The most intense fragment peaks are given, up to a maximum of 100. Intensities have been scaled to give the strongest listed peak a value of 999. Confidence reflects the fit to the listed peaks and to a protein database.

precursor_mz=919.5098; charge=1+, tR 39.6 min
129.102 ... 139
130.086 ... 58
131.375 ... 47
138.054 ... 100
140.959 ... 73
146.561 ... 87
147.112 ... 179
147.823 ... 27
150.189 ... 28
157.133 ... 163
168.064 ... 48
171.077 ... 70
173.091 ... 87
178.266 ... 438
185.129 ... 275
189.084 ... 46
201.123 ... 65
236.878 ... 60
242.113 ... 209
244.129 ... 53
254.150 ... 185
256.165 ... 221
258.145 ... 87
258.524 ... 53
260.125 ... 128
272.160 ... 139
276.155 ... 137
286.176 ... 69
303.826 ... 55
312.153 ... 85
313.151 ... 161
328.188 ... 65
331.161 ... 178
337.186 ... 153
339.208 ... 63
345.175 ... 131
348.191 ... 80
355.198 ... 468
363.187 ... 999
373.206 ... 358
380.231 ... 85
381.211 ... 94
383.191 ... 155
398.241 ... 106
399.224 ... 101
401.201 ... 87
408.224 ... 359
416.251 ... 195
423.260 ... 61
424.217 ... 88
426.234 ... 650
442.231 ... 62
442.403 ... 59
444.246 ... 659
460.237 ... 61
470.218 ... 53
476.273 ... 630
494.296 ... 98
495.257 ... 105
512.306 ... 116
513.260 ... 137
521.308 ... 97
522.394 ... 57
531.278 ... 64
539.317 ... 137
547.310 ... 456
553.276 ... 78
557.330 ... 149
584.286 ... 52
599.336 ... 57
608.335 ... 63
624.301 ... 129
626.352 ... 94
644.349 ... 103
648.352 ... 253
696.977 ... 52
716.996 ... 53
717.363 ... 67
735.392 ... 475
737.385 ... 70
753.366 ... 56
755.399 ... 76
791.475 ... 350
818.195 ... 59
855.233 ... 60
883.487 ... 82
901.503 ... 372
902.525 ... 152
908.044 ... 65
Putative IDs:
1. ALSTALSEK: very high, 99%
Modified residues: none | Chemical formula: C39H70N10O15 | Calculated monoisotopic mass: 918.5022 Da | Bonds covered: 7 of 8 | Measured neutral mass: 918.503 Da
Ion assignments: y1 147.11 | y2 276.16 | y3 363.19 | y4 476.27 | y5 547.31 | y6 648.35 | y7 735.39 | b2 185.13 | b3 272.16 | b4 373.21 | b5 444.25 | b6 557.33 | y1-18 129.10 | y2-18 258.15 | y3-18 345.18 | b4-18 355.20 | b5-18 426.23 | b6-18 539.32 | b7-18 626.35 | b8-18 755.40 | a2 157.13 | a5 416.25 | parent-18 901.50 | internal TA 173.09 | internal LS 201.12 | internal STA-18 242.11 | internal STA 260.13 | internal TAL 286.18 | internal ALSE 401.20

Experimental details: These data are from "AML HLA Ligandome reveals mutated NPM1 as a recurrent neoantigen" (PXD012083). This sample is of Homo sapiens origin. The sample: clinical group: acute myeloid leukemia; extract: HLA-bound peptides (immunoprecipitation). Digestion enzyme: none used. Precursors were fragmented using HCD.